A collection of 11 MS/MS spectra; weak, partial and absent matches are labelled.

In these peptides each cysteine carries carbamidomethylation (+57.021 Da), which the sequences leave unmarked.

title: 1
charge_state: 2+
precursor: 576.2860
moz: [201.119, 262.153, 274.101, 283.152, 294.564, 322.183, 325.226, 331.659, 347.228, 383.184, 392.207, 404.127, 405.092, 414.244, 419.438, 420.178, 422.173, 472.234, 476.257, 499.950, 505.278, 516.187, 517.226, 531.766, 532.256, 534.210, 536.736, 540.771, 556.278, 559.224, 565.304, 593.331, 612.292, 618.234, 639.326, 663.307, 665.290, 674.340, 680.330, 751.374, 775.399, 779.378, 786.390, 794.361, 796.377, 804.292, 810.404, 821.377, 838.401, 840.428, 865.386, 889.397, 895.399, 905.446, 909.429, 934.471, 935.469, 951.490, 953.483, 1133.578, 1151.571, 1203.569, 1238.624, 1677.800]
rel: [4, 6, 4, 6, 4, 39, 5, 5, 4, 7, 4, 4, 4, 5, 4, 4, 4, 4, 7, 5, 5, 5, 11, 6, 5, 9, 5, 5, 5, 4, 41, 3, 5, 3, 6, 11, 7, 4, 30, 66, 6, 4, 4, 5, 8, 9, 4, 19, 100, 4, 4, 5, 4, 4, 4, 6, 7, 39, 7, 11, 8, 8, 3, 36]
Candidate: AELSADKDFR
Estimated confidence: firm, 99%
Protein's organism: Mus musculus
Peaks accounted for: 274.101 = internal SAD, 322.183 = y2, 472.234 = b5, 476.257 = y8++, 531.766 = y9-H2O++, 532.256 = y9-NH3++, 540.771 = y9++, 565.304 = y4, 663.307 = y5-NH3, 680.330 = y5, 751.374 = y6, 821.377 = y7-NH3, 838.401 = y7, 934.471 = y8-NH3, 935.469 = y8-NH3 M+1, 951.490 = y8, 1151.571 = precursor

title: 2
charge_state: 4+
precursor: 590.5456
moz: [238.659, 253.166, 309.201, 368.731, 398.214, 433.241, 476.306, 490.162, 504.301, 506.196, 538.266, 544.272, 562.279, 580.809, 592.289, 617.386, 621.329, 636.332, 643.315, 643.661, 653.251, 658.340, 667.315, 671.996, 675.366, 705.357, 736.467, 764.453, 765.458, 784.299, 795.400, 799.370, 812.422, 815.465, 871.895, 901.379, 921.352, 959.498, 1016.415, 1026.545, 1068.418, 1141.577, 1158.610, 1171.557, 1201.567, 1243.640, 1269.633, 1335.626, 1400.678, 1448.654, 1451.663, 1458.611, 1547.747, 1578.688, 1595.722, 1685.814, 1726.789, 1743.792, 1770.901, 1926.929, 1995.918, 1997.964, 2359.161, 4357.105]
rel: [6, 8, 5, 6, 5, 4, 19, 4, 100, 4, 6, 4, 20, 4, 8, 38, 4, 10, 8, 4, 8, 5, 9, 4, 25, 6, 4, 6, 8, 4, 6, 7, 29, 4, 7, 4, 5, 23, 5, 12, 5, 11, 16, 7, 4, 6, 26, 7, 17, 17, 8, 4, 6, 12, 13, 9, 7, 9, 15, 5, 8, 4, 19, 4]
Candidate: IRPHIFFDDQMFHIESAQK
Estimated confidence: firm, 99%
Protein's organism: Mus musculus
Peaks accounted for: 253.166 = b2-NH3, 309.201 = b5++, 433.241 = y4, 476.306 = a4, 490.162 = internal DDQM, 504.301 = b4, 544.272 = y5-H2O, 562.279 = y5, 617.386 = b5, 658.340 = y6-NH3, 667.315 = y11++, 671.996 = b16+++, 675.366 = y6, 764.453 = b6, 795.400 = y7-NH3, 812.422 = y7, 871.895 = y14++, 959.498 = y8, 1026.545 = b8, 1141.577 = b9, 1201.567 = y10-NH3, 1269.633 = b10, 1400.678 = b11, 1448.654 = y12, 1547.747 = b12, 1578.688 = y13-NH3, 1595.722 = y13, 1926.929 = b15, 1995.918 = b16-H2O, 2359.161 = precursor

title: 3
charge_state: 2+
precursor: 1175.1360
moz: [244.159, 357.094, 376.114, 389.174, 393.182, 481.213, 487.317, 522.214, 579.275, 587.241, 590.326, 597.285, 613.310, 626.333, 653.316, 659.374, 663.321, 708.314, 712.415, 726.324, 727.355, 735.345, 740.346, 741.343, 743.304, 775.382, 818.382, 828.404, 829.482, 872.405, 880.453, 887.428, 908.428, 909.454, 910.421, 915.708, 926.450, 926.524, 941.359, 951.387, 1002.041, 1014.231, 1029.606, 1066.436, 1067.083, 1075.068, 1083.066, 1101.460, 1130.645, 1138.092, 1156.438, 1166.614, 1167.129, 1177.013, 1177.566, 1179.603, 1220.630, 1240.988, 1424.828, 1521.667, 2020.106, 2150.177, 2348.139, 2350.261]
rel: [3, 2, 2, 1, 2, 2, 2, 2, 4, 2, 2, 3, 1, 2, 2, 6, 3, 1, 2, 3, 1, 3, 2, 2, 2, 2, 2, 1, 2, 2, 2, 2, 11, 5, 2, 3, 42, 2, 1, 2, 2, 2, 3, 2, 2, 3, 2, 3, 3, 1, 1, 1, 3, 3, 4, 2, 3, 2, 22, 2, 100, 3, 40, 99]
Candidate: TVEPPESSVPPVTSIGIDNLGLK
Estimated confidence: good, 90%
Protein's organism: Mus musculus
Peaks accounted for: 597.285 = internal PPESSV, 653.316 = b6, 659.374 = y6, 712.415 = y14++, 740.346 = b7, 829.482 = y8, 926.450 = b9, 1002.041 = y20-NH3++, 1029.606 = y10, 1075.068 = y21++, 1130.645 = y11, 1166.614 = precursor-NH3++, 2020.106 = y20

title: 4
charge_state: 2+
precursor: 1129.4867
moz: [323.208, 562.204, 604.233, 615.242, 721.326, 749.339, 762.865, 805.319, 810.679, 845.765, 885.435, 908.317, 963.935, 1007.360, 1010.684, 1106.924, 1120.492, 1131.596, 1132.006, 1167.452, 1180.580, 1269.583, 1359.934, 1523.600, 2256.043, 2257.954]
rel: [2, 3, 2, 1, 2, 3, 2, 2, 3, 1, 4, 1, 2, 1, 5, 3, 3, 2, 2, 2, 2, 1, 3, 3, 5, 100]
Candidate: GDAVCTGSGWSSQPFCEEKR
Estimated confidence: tentative, 60%
Peaks accounted for: 604.233 = b6, 721.326 = y5, 805.319 = b9, 1120.492 = precursor-H2O++, 2257.954 = precursor

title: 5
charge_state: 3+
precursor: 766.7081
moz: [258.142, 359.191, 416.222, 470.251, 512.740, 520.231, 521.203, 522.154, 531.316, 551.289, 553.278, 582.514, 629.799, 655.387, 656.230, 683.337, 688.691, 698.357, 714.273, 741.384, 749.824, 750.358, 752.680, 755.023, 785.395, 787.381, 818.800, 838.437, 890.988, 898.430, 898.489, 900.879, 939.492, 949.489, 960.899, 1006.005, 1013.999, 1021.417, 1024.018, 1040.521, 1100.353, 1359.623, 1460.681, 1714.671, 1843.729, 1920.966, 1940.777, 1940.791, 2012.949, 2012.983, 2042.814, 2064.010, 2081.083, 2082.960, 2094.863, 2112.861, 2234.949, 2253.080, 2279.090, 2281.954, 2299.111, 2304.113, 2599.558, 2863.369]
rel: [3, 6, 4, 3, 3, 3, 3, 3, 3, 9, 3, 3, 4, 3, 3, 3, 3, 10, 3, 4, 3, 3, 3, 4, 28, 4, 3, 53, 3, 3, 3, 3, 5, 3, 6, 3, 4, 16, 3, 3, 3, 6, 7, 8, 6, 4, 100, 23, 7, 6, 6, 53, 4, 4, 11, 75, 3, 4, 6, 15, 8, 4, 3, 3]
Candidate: SFGSGTELGHWVTTPPDIPGSR
Estimated confidence: good, 90%
Protein's organism: Mus musculus
Peaks accounted for: 416.222 = y4, 470.251 = y9++, 629.799 = b12++, 741.384 = y7, 838.437 = y8, 939.492 = y9, 1040.521 = y10, 1359.623 = b13, 1460.681 = b14, 2064.010 = y20

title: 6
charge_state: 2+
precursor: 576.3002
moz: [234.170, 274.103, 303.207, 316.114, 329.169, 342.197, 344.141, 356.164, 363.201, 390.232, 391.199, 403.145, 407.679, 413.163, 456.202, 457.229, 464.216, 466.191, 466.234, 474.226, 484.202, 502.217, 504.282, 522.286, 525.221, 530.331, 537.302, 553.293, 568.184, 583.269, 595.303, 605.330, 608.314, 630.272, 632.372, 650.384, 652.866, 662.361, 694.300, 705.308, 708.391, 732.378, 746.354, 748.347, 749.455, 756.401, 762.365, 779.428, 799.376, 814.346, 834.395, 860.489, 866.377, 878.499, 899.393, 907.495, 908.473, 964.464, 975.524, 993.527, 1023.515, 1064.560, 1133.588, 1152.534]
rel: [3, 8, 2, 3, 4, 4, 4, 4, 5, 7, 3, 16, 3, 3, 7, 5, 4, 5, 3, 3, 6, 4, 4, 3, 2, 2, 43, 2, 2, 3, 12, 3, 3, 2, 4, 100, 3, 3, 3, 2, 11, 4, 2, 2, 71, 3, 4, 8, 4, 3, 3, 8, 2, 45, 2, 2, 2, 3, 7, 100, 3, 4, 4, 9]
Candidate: SADEVLFSGVK
Estimated confidence: firm, 99%
Protein's organism: Mus musculus
Peaks accounted for: 274.103 = b3, 316.114 = internal ADE, 390.232 = y4, 391.199 = internal FSGV, 403.145 = b4, 457.229 = internal DEVL, 484.202 = b5-H2O, 502.217 = b5, 537.302 = y5, 632.372 = y6-H2O, 650.384 = y6, 749.455 = y7, 762.365 = b7, 860.489 = y8-H2O, 878.499 = y8, 975.524 = y9-H2O, 993.527 = y9, 1064.560 = y10

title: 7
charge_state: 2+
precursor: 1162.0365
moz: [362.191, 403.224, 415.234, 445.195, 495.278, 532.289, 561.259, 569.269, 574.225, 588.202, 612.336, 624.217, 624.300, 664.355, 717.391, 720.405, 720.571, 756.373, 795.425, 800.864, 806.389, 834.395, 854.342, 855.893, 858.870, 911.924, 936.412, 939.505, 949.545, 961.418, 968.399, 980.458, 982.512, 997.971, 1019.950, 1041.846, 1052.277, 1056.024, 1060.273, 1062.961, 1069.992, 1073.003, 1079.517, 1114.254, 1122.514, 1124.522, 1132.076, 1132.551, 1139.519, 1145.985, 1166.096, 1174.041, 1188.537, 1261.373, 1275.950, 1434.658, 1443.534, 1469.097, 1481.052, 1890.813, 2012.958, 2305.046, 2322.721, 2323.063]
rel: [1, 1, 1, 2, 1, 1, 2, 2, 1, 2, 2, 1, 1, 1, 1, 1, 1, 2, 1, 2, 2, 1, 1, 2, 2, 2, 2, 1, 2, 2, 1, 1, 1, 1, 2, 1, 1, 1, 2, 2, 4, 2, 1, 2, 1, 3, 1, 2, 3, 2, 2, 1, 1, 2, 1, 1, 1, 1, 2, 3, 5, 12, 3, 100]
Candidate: LATFPTTENHQDYPFHIEY
Estimated confidence: tentative, 60%
Peaks accounted for: 415.234 = b4-H2O, 561.259 = y4, 997.971 = b17-H2O++, 1069.992 = y17++, 1890.813 = y15, 2012.958 = b17, 2323.063 = precursor

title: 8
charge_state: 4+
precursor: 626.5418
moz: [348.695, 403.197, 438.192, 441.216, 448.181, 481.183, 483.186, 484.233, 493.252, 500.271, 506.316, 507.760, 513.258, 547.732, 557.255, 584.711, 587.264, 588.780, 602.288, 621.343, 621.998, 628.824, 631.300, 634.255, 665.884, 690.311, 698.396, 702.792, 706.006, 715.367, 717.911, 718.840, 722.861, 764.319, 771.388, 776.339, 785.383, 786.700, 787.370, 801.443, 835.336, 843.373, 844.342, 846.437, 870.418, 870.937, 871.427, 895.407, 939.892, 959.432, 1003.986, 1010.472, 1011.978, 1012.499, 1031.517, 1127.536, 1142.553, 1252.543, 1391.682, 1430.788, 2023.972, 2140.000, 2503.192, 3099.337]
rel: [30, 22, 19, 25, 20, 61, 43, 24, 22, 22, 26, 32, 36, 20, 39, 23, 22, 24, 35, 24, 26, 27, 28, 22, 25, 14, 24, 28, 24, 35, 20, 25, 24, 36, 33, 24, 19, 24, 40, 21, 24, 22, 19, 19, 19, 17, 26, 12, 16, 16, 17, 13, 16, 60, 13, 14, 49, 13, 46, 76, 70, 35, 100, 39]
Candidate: HMPDPWAEFHLEDIATEHATR
Estimated confidence: good, 90%
Protein's organism: Mus musculus
Peaks accounted for: 481.183 = b4, 764.319 = b6, 785.383 = y7, 870.418 = y15++, 895.407 = b15++, 1011.978 = y17++, 1142.553 = y10

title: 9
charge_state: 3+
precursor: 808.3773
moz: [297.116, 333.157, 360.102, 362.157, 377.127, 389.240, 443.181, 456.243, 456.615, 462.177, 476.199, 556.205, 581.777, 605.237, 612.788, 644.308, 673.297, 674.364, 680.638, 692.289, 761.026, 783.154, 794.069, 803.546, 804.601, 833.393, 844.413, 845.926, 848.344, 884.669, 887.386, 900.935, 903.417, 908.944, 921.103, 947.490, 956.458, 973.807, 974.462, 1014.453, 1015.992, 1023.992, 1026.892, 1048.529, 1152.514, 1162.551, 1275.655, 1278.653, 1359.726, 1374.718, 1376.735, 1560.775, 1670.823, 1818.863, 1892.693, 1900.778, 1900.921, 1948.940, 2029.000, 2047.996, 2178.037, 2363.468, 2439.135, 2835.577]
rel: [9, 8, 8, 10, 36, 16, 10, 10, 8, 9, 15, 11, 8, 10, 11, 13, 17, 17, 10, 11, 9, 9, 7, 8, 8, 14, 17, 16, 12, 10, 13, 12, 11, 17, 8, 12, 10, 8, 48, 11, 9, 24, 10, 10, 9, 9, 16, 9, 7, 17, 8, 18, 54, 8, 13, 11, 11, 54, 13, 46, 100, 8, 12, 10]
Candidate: NMMVMEQGQVLDTICHFLEK
Estimated confidence: firm, 99%
Protein's organism: Mus musculus
Peaks accounted for: 360.102 = b3-NH3, 362.157 = internal MMV, 377.127 = b3, 389.240 = y3, 456.243 = internal QVLD, 476.199 = b4, 581.777 = y9++, 833.393 = y6, 844.413 = y14++, 908.944 = y15++, 974.462 = y16++, 1023.992 = y17++, 1162.551 = y9, 1275.655 = y10, 1374.718 = y11, 1670.823 = y14-NH3, 2029.000 = y17-H2O, 2178.037 = y18

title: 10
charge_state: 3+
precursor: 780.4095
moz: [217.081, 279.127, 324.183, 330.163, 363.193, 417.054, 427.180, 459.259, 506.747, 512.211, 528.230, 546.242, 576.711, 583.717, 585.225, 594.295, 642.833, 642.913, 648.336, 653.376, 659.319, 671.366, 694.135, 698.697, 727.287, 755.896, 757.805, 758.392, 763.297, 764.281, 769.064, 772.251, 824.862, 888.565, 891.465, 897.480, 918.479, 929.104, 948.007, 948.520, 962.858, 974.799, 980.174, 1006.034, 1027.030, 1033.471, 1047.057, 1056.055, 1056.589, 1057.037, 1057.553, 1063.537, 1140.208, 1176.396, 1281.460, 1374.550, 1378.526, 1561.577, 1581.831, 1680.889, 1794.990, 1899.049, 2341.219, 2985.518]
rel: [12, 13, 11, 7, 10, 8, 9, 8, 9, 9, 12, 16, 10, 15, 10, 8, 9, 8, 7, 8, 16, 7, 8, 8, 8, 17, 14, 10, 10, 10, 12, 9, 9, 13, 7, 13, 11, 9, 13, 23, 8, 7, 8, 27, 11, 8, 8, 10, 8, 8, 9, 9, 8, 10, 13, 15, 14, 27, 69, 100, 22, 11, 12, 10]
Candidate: DITDTLVAINIHDGAHHLDLR
Estimated confidence: good, 90%
Protein's organism: Mus musculus
Peaks accounted for: 330.163 = b3, 427.180 = b4-H2O, 528.230 = b5-H2O, 546.242 = b5, 653.376 = y5, 659.319 = b6, 755.896 = y13++, 758.392 = b7, 897.480 = y16++, 918.479 = y8, 948.007 = y17++, 1047.057 = y19-H2O++, 1056.055 = y19++, 1581.831 = y14, 1680.889 = y15

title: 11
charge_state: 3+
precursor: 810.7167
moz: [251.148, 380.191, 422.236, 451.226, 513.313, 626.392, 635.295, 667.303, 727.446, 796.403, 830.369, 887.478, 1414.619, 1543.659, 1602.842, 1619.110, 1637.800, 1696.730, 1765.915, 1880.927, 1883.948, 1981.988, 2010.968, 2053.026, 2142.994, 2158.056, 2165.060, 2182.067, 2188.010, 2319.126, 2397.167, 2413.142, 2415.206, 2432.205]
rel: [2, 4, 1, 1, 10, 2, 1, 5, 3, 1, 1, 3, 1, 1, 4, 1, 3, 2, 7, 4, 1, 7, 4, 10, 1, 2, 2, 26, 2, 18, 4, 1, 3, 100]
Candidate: LETCFLKYDDEECTLPIAGR
Estimated confidence: good, 90%
Protein's organism: Mus musculus
Peaks accounted for: 513.313 = y5, 626.392 = y6, 727.446 = y7, 887.478 = y8, 1414.619 = b11, 1543.659 = b12, 2188.010 = y18

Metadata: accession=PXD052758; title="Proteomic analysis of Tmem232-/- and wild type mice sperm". Material from Mus musculus was analysed. Proteolysis: trypsin. Analysis was carried out on timsTOF Pro. Where isotope peaks gave a fragment's charge, it was converted to its singly charged m/z.